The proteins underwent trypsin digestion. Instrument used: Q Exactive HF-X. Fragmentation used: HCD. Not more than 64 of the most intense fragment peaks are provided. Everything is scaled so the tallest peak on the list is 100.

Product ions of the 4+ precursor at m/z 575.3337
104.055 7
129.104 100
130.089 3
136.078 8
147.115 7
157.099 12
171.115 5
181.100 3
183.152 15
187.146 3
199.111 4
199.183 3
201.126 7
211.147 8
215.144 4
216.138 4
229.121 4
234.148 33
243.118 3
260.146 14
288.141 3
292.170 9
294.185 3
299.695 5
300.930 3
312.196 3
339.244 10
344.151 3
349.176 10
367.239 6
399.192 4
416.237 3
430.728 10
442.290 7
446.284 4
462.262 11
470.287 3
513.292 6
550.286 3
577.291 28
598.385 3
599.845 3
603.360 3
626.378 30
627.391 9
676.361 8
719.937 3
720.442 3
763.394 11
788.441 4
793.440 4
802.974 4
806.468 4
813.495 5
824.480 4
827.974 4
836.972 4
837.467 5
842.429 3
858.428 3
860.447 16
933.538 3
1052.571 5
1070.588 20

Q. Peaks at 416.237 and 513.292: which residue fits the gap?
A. Measured gap 97.055 versus residue mass 97.053: a match to proline (P).

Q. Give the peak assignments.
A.
104.055,immonium M
129.104,a2
130.089,y1-NH3
136.078,immonium Y
147.115,y1
157.099,b2
171.115,int. PT-CO
181.100,int. PT-H2O
183.152,int. PI-CO
187.146,int. TL-CO
199.111,int. PT
201.126,int. DI-CO
211.147,int. PI
215.144,int. TL
216.138,y2-H2O
229.121,int. DI
234.148,y2
260.146,a3
288.141,b3
292.170,int. YK
294.185,int. IPT-H2O
312.196,int. IPT
339.244,int. KPI
344.151,int. DID
349.176,y3
399.192,int. PSVD
416.237,b4
430.728,y8(2+)
462.262,y4
470.287,int. MKPI
513.292,b5
577.291,y5
598.385,a6
599.845,y11(2+)
603.360,int. PTLYK
626.378,b6
676.361,y6
719.937,b13(2+)
720.442,b13(2+) isotope
763.394,y7
788.441,y14(2+)
802.974,b15-H2O(2+)
806.468,b8-H2O
824.480,b8
827.974,y15-H2O(2+)
836.972,y15(2+)
837.467,y15(2+) isotope
842.429,y8-H2O
860.447,y8
933.538,y17-NH3(2+)
1052.571,y10-H2O
1070.588,y10

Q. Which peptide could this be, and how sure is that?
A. GVMKPIPTLYKPLPSVDIDSK
Reliability: near certain, 99%